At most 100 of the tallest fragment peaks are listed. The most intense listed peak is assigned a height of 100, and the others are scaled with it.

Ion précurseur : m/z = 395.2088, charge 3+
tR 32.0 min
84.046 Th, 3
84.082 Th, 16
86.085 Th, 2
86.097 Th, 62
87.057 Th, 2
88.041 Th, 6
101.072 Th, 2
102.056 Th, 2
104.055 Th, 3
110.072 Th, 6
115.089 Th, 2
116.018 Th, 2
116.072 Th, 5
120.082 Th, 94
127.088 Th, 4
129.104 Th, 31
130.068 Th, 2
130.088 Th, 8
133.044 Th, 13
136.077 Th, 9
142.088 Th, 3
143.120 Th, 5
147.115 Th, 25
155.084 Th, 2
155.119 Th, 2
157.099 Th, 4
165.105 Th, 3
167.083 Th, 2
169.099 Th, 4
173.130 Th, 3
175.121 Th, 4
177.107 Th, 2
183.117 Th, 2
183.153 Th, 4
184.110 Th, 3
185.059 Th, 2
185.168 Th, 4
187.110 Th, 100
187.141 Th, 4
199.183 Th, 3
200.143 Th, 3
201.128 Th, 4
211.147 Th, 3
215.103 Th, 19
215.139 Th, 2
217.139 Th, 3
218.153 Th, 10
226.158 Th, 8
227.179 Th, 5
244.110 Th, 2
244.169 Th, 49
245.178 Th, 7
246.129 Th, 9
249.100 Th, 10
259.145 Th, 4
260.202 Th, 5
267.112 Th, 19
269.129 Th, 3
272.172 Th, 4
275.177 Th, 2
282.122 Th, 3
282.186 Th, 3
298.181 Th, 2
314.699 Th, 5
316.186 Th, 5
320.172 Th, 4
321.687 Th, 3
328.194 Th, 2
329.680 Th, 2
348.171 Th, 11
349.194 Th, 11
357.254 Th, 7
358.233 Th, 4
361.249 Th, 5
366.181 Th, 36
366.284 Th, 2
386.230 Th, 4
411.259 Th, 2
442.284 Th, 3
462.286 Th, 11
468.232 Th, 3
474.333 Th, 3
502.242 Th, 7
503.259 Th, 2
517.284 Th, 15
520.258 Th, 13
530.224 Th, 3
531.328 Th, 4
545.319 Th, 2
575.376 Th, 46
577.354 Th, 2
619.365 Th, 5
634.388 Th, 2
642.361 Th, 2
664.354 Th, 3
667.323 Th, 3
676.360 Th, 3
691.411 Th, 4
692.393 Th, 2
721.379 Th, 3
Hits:
  EHVPGFC[Carbamidomethyl]LPK: 0.99
Modified residues: carbamidomethylation on C7 | Formula: C54H82N14O14S | Intensity explained: 53% | Protein match: Stalled ribosome sensor GCN1 (GCN1, Q92616) | Organism: Homo sapiens
Labelled peaks: 147.115: y1; 244.169: y2; 357.254: y3; 517.284: y4; 259.145: y4^2; 664.354: y5; 721.379: y6; 267.112: b2; 366.181: b3; 520.258: b5; 667.323: b6; 129.104: y1-18; 130.088: y1-17; 226.158: y2-18; 249.100: b2-18; 348.171: b3-18; 502.242: b5-18; 102.056: a1; 127.088: internal PG-28; 155.084: internal PG; 183.153: internal LP-28; 211.147: internal LP; 84.046: immonium E-18; 84.082: immonium K-17; 86.097: immonium L/I; 110.072: immonium H; 120.082: immonium F; 133.044: immonium C(cam)

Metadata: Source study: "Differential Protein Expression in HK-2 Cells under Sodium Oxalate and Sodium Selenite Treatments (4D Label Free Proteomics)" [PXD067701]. Species: Homo sapiens. Human proximal tubular HK-2 cells were exposed to sodium oxalate (with sodium selenite also studied) to investigate oxalate-induced injury and ferroptosis by label-free proteomics. These runs hold untreated HK-2 cells and sodium oxalate-treated cells, three replicates each. The sample: strain: HK-2; material: cells; treatment: sodium oxalate. Proteins were cut into peptides with trypsin. Fragment spectra were generated by HCD and measured on Q Exactive.